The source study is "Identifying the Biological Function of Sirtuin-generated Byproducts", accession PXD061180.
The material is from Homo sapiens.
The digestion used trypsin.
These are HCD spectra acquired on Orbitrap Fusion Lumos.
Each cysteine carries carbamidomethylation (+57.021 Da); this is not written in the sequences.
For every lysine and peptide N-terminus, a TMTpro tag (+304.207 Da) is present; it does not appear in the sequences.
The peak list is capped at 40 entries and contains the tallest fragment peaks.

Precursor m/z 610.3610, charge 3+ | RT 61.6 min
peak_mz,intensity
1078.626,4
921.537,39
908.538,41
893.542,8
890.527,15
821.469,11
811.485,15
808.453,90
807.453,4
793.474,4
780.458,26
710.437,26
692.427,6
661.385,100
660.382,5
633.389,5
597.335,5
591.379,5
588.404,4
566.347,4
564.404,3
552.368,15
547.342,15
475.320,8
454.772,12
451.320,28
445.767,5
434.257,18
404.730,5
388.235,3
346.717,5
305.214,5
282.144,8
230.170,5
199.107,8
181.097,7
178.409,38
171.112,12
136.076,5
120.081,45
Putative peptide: ELNFLPTTGTK
Certainty: 99%
Modified residues: only the fixed ones
Explained intensity: 83%
Cleavages seen: 9 of 10
Protein: 26S proteasome non-ATPase regulatory subunit 8 (PSMD8, P48556)
Position in protein: 125-135
Species: Homo sapiens
Precursor neutral mass: 1828.061 Da
Residues whose order the peaks leave open: T8-G9
Labelled peaks: 120.081 [immonium F], 171.112 [int(PT-CO)], 181.097 [int(PT-H2O)], 199.107 [int(PT)], 305.214 [whole tag], 346.717 [y4-H2O++], 434.257 [b1], 445.767 [y6-H2O++], 451.320 [y1], 454.772 [y6++], 547.342 [b2], 552.368 [y2], 591.379 [y3-H2O], 633.389 [a3], 661.385 [b3], 692.427 [y4-H2O], 710.437 [y4], 780.458 [a4], 793.474 [y5-H2O], 808.453 [b4], 811.485 [y5], 890.527 [y6-H2O], 893.542 [a5], 908.538 [y6], 921.537 [b5]